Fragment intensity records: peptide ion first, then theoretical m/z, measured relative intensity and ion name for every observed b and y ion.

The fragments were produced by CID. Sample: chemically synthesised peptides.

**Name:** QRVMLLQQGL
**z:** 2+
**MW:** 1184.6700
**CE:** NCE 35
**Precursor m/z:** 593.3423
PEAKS
189.123 3 y2
285.167 6 b2
317.182 13 y3
371.226 1 b6++
384.235 4 b3
435.255 15 b7++
445.241 24 y4
499.284 32 b8++
515.276 22 b4
527.795 100 b9++
529.313 4 y9++
558.325 22 y5
628.360 25 b5
671.409 12 y6
741.444 45 b6
802.449 4 y7
869.503 29 b7
901.518 8 y8
997.561 3 b8
1054.583 11 b9

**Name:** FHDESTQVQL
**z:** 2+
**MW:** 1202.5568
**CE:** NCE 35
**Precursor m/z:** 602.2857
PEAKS
260.160 19 y2
285.135 2 b2
308.622 1 b5++
359.146 10 b6++
359.229 10 y3
400.162 2 b3
423.175 5 b7++
472.709 42 b8++
487.287 12 y4
528.751 16 y9++
529.204 6 b4
536.738 100 b9++
588.335 3 y5
616.236 5 b5
675.367 2 y6
717.284 7 b6
804.410 1 y7
845.342 45 b7
919.437 1 y8
944.411 64 b8
1056.496 1 y9
1072.469 5 b9

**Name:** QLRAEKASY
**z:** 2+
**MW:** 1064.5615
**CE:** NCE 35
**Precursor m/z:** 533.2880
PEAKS
182.081 24 y1
235.148 1 b4++
242.150 2 b2
269.113 50 y2
299.148 35 y5++
334.666 1 y6++
340.150 7 y3
363.716 4 b6++
398.251 15 b3
399.235 52 b7++
412.717 3 y7++
442.751 100 b8++
468.245 16 y4
469.259 11 y8++
469.288 11 b4
597.288 12 y5
598.331 34 b5
668.325 5 y6
726.426 51 b6
797.463 46 b7
824.426 5 y7
884.495 3 b8
937.510 1 y8

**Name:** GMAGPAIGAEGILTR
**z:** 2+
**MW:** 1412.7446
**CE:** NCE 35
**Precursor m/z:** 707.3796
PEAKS
260.106 1 b3
276.167 3 y2
317.128 2 b4
380.222 1 y7++
389.251 11 y3
414.181 1 b5
465.274 1 y9++
485.218 7 b6
502.335 2 y4
549.319 28 y11++
559.356 12 y5
577.830 24 y12++
598.302 40 b7
613.349 25 y13++
655.323 5 b8
678.869 1 y14++
688.399 8 y6
726.360 3 b9
759.436 10 y7
816.457 100 y8
855.403 6 b10
912.424 2 b11
929.541 16 y9
1000.579 2 y10
1025.508 9 b12
1097.631 14 y11
1138.593 4 b13
1154.653 4 y12
1225.690 2 y13
1239.640 2 b14

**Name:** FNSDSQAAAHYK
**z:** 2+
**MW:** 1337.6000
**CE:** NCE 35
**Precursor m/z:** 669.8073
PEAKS
262.119 18 b2
310.176 16 y2
349.151 5 b3
438.222 6 y8++
447.235 24 y3
464.178 15 b4
495.736 3 y9++
515.223 3 b10++
518.272 34 y4
539.252 45 y10++
551.210 3 b5
589.309 34 y5
596.273 25 y11++
596.755 25 b11++
660.346 100 y6
679.268 3 b6
750.305 4 b7
788.405 13 y7
821.342 5 b8
875.437 62 y8
892.380 5 b9
990.464 18 y9
1029.438 25 b10
1077.496 47 y10
1191.539 3 y11
1192.502 11 b11

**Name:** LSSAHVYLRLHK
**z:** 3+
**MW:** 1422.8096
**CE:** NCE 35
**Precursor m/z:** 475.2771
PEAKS
147.113 2 y1
199.132 1 y3++
201.123 16 b2
277.182 1 y4++
284.172 1 y2
288.155 1 b3
298.164 1 b6++
359.193 2 b4
379.695 1 b7++
415.256 2 y6++
436.237 1 b8++
464.790 6 y7++
496.251 3 b5
514.288 1 b9++
533.319 15 y8++
553.357 2 y4
568.838 16 y9++
570.830 1 b10++
595.320 3 b6
612.354 78 y10++
639.359 39 b11++
655.870 100 y11++
666.441 1 y5
758.383 1 b7
829.504 1 y6
928.573 1 y7
1027.568 1 b9
1140.652 1 b10

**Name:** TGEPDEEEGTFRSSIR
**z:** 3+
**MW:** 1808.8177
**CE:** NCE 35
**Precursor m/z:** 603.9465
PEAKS
175.119 1 y1
188.121 1 y3++
288.119 6 b3
288.203 6 y2
309.688 1 y5++
375.235 2 y3
383.222 1 y6++
385.172 1 b4
433.746 1 y7++
462.257 3 y8++
462.267 3 y4
500.199 1 b5
526.778 2 y9++
591.299 3 y10++
618.368 2 y5
629.241 1 b6
655.820 3 y11++
674.786 1 b12++
713.334 3 y12++
718.302 1 b13++
758.284 1 b7
761.818 100 b14++
761.860 100 y13++
765.437 1 y6
818.360 1 b15++
826.382 5 y14++
854.892 3 y15++
866.484 1 y7
887.326 1 b8
923.506 1 y8
944.348 1 b9
1045.396 1 b10
1052.548 1 y9
1348.565 1 b12